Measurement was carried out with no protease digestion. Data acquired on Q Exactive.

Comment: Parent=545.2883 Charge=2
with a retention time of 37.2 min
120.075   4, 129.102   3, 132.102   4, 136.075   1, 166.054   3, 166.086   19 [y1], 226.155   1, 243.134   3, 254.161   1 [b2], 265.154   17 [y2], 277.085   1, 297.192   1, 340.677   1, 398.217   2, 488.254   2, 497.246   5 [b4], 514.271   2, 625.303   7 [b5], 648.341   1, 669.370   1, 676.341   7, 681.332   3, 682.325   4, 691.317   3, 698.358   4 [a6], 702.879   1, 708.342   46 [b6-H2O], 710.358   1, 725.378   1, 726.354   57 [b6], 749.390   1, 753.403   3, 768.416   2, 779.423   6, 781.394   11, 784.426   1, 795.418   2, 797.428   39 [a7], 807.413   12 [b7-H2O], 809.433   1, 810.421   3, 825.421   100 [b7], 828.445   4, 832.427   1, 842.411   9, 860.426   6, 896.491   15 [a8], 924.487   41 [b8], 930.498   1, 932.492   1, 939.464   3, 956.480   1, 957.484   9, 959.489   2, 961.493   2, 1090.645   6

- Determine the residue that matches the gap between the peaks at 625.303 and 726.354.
  Gap of 101.051 observed, consistent with residue mass 101.048 for threonine (T).

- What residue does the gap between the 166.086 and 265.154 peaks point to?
  A difference of 99.068 is observed; it matches valine (V), residue mass 99.068.

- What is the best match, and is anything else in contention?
  RPQDQTVVF
Confidence in the match: 99%

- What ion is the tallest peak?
  That peak, m/z 825.421, is b7: the first 7 residues (RPQDQTV), charge 1+.

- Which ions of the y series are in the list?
  y1 and y2.